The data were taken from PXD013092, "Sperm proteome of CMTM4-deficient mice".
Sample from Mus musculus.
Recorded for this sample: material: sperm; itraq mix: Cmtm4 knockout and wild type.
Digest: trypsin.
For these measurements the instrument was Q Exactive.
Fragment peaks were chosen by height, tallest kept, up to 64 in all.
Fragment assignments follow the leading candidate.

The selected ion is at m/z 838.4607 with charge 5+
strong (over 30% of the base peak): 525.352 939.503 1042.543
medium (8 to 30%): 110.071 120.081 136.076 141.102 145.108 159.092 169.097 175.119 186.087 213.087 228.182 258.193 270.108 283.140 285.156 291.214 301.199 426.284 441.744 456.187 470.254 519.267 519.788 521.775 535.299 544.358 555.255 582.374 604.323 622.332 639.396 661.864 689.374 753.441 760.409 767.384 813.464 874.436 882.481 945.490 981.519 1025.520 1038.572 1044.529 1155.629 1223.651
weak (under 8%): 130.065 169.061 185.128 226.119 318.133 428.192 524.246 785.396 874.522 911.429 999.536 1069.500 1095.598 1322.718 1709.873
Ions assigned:
y1 +R: 175.119
y4 +GTW: 519.267
y6 +GL: 689.374
y7 +A: 760.409
y9 +AN: 945.490
y10 +P: 1042.543
y10²⁺: 521.775
y11 +I: 1155.629
y16: 1709.873
b1 +[iTRAQ4plex]-L: 258.193
b3 +PA: 426.284
b4 +V: 525.352
b5 +G: 582.374
b6 +G: 639.396
b7 +N: 753.441
b8 +E: 882.481
b9 +G: 939.503
b10 +V: 1038.572
b11 +G: 1095.598
b12 +Q: 1223.651
b13 +V: 1322.718
y10-NH3: 1025.520
int(PA-CO): 141.102
int(PA): 169.097
int(IA): 185.128
int(GQ): 186.087
int(PGD): 270.108
int(PAN): 283.140
int(VGQ): 285.156
int(PGDW): 456.187
int(SALK[iTRAQ4plex]): 544.358
int(PGDWV): 555.255
W immonium: 159.092
cleaved tag: 145.108
Ranked matches:
1. [iTRAQ4plex]-LPAVGGNEGVGQVIAVGSSVSALK[iTRAQ4plex]PGDWVIPANAGLGTWR	99%
Modified residues: an iTRAQ 4-plex tag on the N-terminus and an iTRAQ 4-plex tag on K24
Formula: C183[13C]6H303N51[15N]2O54
Bonds covered: 20 of 39
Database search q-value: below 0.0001
Protein's organism: Mus musculus
Measured neutral mass: 4187.267 Da
Order not fixed by the main ion series: P2-A3, I14-K24, P25-V29, A32-N33, G35-L36, G37-W39